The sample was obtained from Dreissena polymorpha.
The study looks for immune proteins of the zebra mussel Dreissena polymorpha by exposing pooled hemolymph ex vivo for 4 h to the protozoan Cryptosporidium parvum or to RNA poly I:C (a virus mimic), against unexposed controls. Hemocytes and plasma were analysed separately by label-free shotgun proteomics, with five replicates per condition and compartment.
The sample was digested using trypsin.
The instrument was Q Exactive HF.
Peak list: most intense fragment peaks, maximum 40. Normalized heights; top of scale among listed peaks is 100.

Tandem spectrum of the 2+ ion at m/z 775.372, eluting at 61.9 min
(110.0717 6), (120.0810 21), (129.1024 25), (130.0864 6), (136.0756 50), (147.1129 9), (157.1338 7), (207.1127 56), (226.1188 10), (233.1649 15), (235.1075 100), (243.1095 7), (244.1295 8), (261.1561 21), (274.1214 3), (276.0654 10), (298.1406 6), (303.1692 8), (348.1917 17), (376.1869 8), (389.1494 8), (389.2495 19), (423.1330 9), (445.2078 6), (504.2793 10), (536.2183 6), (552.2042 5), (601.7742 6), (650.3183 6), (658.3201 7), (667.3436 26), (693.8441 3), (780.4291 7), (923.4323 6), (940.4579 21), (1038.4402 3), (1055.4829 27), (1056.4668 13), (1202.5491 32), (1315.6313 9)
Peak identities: y1 +K at 147.1129 | y2 +N at 261.1561 | y3 +K at 389.2495 | y4 +D at 504.2793 | y5 +Y at 667.3436 | y6 +I at 780.4291 | y7 +C(cam) at 940.4579 | y8 +D at 1055.4829 | y9 +F at 1202.5491 | y9²⁺ at 601.7742 | y10 +L at 1315.6313 | y10²⁺ at 658.3201 | y11²⁺ +A at 693.8441 | b2 +YA at 235.1075 | b3 +L at 348.1917 | y1-H2O at 129.1024 | y1-NH3 at 130.0864 | y2-NH3 at 244.1295 | y5-NH3 at 650.3183 | y7-NH3 at 923.4323 | a2 at 207.1127 | int C(cam)I at 274.1214 | int DC(cam) at 276.0654 | int LFD at 376.1869 | int DC(cam)I at 389.1494 | int FDC(cam) at 423.1330 | int LFDC(cam) at 536.2183 | Imm-F at 120.0810 | Imm-Y at 136.0756
Leading candidate: YALFDC(cam)IYDKNK (0.99)
Formula: C71H104N16O21S; Calculated monoisotopic mass: 1548.7283 Da; Intensity explained: 86%; Backbone bonds with an ion: 11 of 11; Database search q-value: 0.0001; Protein match: ADF-H domain-containing protein (DPMN_051335, A0A9D4CIT1); Taxon: Dreissena polymorpha; Order not fixed by the main ion series: none